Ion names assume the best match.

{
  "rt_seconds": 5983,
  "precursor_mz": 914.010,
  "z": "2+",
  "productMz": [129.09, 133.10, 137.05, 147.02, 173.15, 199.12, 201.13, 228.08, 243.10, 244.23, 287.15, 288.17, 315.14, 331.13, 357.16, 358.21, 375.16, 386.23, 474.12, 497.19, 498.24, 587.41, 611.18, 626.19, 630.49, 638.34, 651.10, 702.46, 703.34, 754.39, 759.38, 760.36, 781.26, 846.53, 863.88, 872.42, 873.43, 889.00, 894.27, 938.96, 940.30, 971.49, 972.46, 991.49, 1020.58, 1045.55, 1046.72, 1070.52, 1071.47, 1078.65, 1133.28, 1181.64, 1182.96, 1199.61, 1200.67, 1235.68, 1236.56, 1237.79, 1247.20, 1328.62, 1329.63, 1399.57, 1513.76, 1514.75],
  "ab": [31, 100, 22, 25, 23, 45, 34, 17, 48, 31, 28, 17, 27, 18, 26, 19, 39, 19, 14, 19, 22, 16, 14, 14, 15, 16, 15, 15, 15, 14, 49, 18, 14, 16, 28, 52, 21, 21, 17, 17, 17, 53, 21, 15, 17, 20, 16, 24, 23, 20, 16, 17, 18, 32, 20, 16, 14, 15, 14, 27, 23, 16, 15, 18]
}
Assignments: 147.02 [y1 +K], 375.16 [y3 +EV], 474.12 [y4 +V], 587.41 [y5 +L], 702.46 [y6 +D], 759.38 [y7 +G], 872.42 [y8 +L], 971.49 [y9 +V], 1070.52 [y10 +V], 1199.61 [y11 +E], 1328.62 [y12 +E], 1399.57 [y13 +A], 1513.76 [y14 +N], 201.13 [b2 +LS], 129.09 [y1-H2O], 228.08 [y2-H2O], 357.16 [y3-H2O], 1181.64 [y11-H2O], 611.18 [b6-NH3], 173.15 [a2], 760.36 [y7 isotope], 873.43 [y8 isotope], 972.46 [y9 isotope], 1200.67 [y11 isotope], 1329.63 [y12 isotope]
Candidate: LSINAEEVVLGDLVEVK - high
Modifications: none; Formula: C81H139N19O28; Intensity explained: 43%; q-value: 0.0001; Measured neutral mass: 1826.005 Da; Order not fixed by the main ion series: L1-S2, E15-V16

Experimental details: Species: Xenopus laevis. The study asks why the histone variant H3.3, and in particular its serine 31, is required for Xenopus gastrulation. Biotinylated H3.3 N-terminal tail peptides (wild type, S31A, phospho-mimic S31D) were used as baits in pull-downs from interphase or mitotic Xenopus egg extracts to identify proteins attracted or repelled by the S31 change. Conditions of this sample: material: egg extract; extract: biotinylated H3.3 N-terminal tail peptide pull-down, streptavidin beads. Digest: trypsin. Instrument and fragmentation method: Orbitrap Fusion, HCD. Fragment masses are of low resolution, good to about 0.5 m/z.